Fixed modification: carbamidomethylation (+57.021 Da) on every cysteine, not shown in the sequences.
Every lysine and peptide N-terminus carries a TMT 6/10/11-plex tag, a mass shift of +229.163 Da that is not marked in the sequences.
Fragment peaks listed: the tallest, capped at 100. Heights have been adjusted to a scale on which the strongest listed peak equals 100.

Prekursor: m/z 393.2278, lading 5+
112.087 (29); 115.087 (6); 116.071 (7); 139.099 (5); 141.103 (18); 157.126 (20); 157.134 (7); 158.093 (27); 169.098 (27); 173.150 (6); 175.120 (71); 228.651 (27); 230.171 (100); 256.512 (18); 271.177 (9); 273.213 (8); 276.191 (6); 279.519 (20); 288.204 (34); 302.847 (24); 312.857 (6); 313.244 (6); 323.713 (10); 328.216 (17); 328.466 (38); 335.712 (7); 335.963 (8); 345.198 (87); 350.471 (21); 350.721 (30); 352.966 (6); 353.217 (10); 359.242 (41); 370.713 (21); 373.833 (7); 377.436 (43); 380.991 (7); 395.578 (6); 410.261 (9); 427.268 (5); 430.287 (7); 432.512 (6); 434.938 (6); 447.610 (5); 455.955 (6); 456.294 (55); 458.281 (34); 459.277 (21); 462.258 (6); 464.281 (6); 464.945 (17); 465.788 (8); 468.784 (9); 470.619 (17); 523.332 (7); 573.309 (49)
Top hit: DLDKPRRS(+79.97)PALR (almost certain)
Monoisotopic mass: 1961.0977 Da
Precursor error: +2.5 ppm
Explained intensity: 57%
Bond coverage: 8 of 11
Protein's organism: Mus musculus
Stretches of unproven order: P5-S8
Interpreted peaks: immonium R-NH3 = 112.087, int PA-CO = 141.103, y1-NH3 = 158.093, int PA = 169.098, y1 = 175.120, y4++ = 228.651, whole tag = 230.171, y2-NH3 = 271.177, y2 = 288.204, b1 = 345.198, y3 = 359.242, int PRR = 410.261, a2 = 430.287, y4 = 456.294, b2 = 458.281, b4++ = 465.788, b3 = 573.309

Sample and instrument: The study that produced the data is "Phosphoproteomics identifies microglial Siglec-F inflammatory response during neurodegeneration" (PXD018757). The analysed material came from Mus musculus. Recorded for this sample: method: TMT labelled, phosphopeptide enrichment, LC-MS/MS. Digestion enzyme: trypsin. Ion dissociation was performed by HCD.